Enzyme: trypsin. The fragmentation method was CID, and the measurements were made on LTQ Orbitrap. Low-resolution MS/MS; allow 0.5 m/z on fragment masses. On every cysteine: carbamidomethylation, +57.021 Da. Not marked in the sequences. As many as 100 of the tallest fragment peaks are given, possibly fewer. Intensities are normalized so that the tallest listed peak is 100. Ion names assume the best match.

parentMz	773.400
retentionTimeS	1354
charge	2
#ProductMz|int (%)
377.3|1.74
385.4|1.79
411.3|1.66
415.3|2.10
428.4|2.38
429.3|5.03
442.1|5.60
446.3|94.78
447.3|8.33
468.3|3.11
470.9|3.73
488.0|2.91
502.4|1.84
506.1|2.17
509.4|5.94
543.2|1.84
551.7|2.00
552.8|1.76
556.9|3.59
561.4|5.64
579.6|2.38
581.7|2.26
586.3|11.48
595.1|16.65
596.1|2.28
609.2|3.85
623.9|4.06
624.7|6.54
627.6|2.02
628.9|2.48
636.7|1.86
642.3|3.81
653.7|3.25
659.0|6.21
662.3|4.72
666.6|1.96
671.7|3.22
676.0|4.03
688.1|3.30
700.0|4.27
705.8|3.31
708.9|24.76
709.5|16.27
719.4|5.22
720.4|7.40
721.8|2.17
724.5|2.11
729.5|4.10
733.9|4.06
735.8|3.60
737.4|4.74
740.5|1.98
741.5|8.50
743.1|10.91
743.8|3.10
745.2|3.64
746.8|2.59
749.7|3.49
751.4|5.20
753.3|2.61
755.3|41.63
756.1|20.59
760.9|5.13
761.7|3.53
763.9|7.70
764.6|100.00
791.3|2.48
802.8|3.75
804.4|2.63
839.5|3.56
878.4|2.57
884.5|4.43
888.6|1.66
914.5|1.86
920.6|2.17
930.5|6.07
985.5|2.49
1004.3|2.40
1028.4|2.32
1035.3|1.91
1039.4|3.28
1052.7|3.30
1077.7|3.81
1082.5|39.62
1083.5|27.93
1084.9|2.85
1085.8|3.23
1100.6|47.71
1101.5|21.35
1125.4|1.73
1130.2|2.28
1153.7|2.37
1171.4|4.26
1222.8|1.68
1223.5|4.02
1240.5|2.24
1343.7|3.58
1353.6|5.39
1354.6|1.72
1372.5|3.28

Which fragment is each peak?
  446.3 y4
  561.4 y5
  662.3 y6
  595.1 y10^2
  708.9 y12^2
  755.3 b6
  884.5 b7
  985.5 b8
  1100.6 b9
  428.4 y4-H2O
  429.3 y4-NH3
  930.5 y8-NH3
  468.3 b4-H2O
  737.4 b6-H2O
  1082.5 b9-H2O
  1240.5 b11-H2O
  1353.6 b12-H2O
  586.3 b10^2 or y10-H2O^2
  764.6 precursor-H2O^2
  447.3 y4 M+1
  1101.5 b9 M+1

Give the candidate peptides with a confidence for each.
EVEQLRETDASLR (confident, 99%)

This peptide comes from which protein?
Prokaryotic-type class I peptide chain release factors domain-containing protein (Tb10.70.7440, Q38CG3), residues 224 to 236.